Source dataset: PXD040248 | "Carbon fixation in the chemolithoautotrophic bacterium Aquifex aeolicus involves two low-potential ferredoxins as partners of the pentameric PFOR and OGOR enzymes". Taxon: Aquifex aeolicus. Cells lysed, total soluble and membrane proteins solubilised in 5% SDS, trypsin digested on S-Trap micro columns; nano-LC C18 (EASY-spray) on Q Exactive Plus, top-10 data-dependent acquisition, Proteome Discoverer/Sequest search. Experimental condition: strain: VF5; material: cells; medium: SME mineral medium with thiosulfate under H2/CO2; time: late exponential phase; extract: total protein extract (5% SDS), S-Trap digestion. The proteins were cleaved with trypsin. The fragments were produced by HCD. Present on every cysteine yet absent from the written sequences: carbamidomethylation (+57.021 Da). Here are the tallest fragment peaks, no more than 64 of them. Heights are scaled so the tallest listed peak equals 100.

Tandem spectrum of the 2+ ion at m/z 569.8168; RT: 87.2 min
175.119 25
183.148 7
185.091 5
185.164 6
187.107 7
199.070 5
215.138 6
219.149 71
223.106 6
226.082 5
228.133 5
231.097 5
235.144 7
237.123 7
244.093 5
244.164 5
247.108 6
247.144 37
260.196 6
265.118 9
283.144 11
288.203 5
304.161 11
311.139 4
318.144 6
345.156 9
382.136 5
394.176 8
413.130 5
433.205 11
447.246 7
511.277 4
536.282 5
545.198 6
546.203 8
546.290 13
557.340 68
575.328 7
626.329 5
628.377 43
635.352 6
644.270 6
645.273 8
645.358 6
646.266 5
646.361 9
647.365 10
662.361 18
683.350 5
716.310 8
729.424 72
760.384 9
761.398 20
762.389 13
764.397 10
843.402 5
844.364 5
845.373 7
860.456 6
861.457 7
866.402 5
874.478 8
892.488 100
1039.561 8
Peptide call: VFYTAPTAIR
Match confidence: 0.99
Precursor error: +0.7 ppm; Share of listed intensity explained: 59%; Cleavages seen: 7 of 9; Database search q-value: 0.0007; Organism: Aquifex aeolicus; Peptide ends: one end was not made by the enzyme
Peak assignments:
175.119 25 y1
183.148 7 unassigned
185.091 5 unassigned
185.164 6 unassigned
187.107 7 unassigned
199.070 5 unassigned
215.138 6 unassigned
219.149 71 a2
223.106 6 unassigned
226.082 5 unassigned
228.133 5 unassigned
231.097 5 unassigned
235.144 7 unassigned
237.123 7 internal YT-CO
244.093 5 unassigned
244.164 5 unassigned
247.108 6 internal YT-H2O
247.144 37 b2
260.196 6 unassigned
265.118 9 internal YT
283.144 11 internal FY-CO
288.203 5 y2
304.161 11 unassigned
311.139 4 internal FY
318.144 6 unassigned
345.156 9 unassigned
382.136 5 unassigned
394.176 8 unassigned
413.130 5 unassigned
433.205 11 internal YTAP
447.246 7 unassigned
511.277 4 y9-H2O++
536.282 5 unassigned
545.198 6 unassigned
546.203 8 unassigned
546.290 13 unassigned
557.340 68 y5
575.328 7 unassigned
626.329 5 unassigned
628.377 43 y6
635.352 6 unassigned
644.270 6 unassigned
645.273 8 unassigned
645.358 6 unassigned
646.266 5 unassigned
646.361 9 unassigned
647.365 10 unassigned
662.361 18 unassigned
683.350 5 unassigned
716.310 8 unassigned
729.424 72 y7
760.384 9 unassigned
761.398 20 unassigned
762.389 13 unassigned
764.397 10 unassigned
843.402 5 unassigned
844.364 5 unassigned
845.373 7 unassigned
860.456 6 unassigned
861.457 7 unassigned
866.402 5 unassigned
874.478 8 y8-H2O
892.488 100 y8
1039.561 8 y9